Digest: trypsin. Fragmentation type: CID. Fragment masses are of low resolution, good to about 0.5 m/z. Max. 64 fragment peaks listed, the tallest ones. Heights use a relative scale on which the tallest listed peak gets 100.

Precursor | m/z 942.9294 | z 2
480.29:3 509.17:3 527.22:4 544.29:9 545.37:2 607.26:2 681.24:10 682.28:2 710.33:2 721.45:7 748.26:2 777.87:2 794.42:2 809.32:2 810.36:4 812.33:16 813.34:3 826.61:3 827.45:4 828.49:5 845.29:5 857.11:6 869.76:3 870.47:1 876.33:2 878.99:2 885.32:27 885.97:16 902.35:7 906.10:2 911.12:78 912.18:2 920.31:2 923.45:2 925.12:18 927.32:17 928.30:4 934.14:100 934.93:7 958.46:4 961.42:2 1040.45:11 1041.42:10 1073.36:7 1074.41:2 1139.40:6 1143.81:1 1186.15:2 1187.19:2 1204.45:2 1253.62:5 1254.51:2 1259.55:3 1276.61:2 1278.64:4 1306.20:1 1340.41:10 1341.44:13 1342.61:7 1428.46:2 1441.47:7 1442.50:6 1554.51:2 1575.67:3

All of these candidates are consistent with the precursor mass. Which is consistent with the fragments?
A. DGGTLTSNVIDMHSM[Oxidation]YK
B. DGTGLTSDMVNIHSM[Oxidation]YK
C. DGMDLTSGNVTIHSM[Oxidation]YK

It's A: DGGTLTSNVIDMHSM[Oxidation]YK. Matches (b and y ions) = 23 for A, 17 for B and 10 for C.

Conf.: very strong, 99%
Peak labels: 544.29: y4 | 681.24: y5 +H | 812.33: y6 +M | 927.32: y7 +D | 1040.45: y8 +I | 1139.40: y9 +V | 1253.62: y10 +N | 1340.41: y11 +S | 1441.47: y12 +T | 721.45: y12++ | 777.87: y13++ +L | 885.32: y16++ +GGT | 845.29: b9 | 958.46: b10 +I | 1073.36: b11 +D | 1204.45: b12 +M | 1341.44: b13 +H | 1428.46: b14 +S | 1575.67: b15 +M[Oxidation] | 827.45: b9-H2O | 934.14: prec-H2O++ | 682.28: y5 isotope | 813.34: y6 isotope | 928.30: y7 isotope | 1074.41: b11 isotope | 1254.51: y10 isotope | 1342.61: b13 isotope | 1442.50: y12 isotope